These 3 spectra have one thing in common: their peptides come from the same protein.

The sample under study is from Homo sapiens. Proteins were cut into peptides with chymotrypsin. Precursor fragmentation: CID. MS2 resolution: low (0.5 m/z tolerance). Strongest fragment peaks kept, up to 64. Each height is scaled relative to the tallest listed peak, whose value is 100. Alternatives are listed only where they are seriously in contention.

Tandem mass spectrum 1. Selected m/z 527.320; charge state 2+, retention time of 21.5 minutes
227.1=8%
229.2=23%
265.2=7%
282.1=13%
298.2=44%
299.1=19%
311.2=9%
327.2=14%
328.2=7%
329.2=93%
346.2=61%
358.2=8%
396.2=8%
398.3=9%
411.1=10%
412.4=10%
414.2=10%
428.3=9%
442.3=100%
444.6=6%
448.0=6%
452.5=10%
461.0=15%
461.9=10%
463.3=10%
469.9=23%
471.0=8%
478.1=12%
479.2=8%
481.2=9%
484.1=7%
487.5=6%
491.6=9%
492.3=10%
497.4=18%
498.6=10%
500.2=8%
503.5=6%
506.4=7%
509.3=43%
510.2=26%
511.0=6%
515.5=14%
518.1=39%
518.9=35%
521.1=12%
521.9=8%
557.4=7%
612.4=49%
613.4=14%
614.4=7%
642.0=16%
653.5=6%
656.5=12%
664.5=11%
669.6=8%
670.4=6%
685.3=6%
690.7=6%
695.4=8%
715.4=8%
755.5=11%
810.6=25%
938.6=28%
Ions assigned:
442.3 y4
557.4 y5
656.5 y6
329.2 y6 2+
755.5 y7
398.3 b4
497.4 b5
612.4 b6
810.6 b8
938.6 b9
327.2 y3-H2O
518.1 prec-H2O 2+
613.4 b6 iso1
Interpretation: LGKVVDPTKP - 99%

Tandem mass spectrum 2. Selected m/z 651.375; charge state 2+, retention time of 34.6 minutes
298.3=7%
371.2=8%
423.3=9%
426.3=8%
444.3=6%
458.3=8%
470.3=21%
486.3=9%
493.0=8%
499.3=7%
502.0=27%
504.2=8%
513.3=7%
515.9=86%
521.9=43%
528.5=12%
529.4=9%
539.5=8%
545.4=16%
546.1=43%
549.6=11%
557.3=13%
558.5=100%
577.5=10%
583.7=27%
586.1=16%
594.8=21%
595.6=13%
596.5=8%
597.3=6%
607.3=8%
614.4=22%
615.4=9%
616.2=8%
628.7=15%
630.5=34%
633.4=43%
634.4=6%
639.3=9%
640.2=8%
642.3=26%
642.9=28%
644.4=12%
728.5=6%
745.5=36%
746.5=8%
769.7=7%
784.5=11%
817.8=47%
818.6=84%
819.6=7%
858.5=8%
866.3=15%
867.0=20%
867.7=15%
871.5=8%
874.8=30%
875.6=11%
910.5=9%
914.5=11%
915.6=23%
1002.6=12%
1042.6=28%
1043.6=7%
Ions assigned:
644.4 y5
745.5 y6
858.5 y7
915.6 y8
1002.6 y9
502.0 y9 2+
558.5 y10 2+
444.3 b5
557.3 b6
914.5 b9
1042.6 b10
521.9 b10 2+
371.2 y3-NH3
499.3 y4-NH3
728.5 y6-NH3
426.3 b5-H2O
539.5 b6-H2O
642.3 prec-H2O 2+
746.5 y6 iso1
1043.6 b10 iso1
Interpretation: ADLSGITKQQKL - 99%

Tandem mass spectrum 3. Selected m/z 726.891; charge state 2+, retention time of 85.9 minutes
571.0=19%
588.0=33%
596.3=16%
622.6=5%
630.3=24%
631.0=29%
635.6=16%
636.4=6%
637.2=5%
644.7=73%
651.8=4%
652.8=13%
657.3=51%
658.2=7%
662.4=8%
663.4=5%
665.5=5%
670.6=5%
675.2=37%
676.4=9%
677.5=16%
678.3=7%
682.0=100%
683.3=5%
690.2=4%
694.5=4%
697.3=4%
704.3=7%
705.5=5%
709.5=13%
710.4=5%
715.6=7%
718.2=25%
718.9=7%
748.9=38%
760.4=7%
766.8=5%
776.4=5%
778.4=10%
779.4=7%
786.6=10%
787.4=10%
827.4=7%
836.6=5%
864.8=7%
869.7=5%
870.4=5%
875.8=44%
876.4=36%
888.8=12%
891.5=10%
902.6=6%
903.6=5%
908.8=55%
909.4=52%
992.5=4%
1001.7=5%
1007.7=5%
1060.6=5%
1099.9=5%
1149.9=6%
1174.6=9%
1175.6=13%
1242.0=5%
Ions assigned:
675.2 y6
776.4 y7
992.5 y9
677.5 b6
778.4 b7
1060.6 b10
1174.6 b11
588.0 b11 2+
644.7 b12 2+
760.4 b7-H2O
718.2 prec-H2O 2+
676.4 y6 iso1
678.3 b6 iso1
779.4 b7 iso1
Interpretation: YLIASETPGKNIF - 99%

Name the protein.
Kallistatin (SERPINA4, P29622).

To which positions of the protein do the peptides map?
YLIASETPGKNIF (64-76), ADLSGITKQQKL (346-357), LGKVVDPTKP (418-427).

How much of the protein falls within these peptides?
Residue count: 35 covered of 427 total (8%).